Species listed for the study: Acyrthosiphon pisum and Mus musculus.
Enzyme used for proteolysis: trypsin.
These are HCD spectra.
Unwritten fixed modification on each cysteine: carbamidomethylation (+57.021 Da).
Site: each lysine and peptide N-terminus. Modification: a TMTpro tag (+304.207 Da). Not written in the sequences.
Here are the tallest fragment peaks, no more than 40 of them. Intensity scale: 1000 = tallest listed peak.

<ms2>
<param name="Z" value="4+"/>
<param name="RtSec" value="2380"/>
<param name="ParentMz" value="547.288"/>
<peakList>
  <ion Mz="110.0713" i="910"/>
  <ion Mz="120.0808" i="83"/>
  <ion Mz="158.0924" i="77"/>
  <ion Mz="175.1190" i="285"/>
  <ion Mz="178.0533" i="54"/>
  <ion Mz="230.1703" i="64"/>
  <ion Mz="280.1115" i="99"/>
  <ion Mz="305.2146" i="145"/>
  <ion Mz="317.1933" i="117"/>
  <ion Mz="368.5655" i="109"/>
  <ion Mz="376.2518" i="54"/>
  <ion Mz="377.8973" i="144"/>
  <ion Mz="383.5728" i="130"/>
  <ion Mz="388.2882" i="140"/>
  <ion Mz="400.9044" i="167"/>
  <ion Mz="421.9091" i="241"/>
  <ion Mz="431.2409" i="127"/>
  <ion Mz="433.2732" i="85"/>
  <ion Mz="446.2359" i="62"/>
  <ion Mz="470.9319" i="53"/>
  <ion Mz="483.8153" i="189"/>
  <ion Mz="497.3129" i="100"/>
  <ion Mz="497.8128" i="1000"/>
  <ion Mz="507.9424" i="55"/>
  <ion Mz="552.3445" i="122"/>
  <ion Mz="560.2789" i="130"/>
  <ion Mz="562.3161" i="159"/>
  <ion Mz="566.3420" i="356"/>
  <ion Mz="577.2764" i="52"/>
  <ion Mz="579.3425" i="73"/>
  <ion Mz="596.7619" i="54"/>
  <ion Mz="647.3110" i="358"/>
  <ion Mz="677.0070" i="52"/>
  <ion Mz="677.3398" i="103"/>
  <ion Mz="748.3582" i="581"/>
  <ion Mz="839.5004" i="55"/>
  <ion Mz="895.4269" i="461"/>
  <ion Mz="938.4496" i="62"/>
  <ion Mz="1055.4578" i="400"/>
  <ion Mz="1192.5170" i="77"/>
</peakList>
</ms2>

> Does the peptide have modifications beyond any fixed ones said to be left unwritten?
Negative.

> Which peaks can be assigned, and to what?
110.0713,imm(H)
120.0808,imm(F)
158.0924,y1-NH3
175.1190,y1
305.2146,whole tag
317.1933,y3
376.2518,b1
377.8973,b5+++
431.2409,b6+++
433.2732,b2
446.2359,y4
497.8128,b4++
560.2789,y5
562.3161,b3
566.3420,b5++
596.7619,y10++
647.3110,y6
748.3582,y7
895.4269,y8
1055.4578,y9
1192.5170,y10

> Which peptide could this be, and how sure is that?
AGEKHCFTSNEAAR
How sure: 0.99

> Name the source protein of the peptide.
tRNA (guanine(6)-N(2))-methyltransferase THUMP3 (Thumpd3, P97770, Mus musculus), residues 236 to 249.

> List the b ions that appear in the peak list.
b1, b2, b3, b4, b5 and b6.

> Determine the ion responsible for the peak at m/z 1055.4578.
What appears at m/z 1055.4578 is y9, namely the last 9 residues (CFTSNEAAR), charge 1+.

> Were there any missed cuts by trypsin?
Missed cleavage count: 1; located after K4.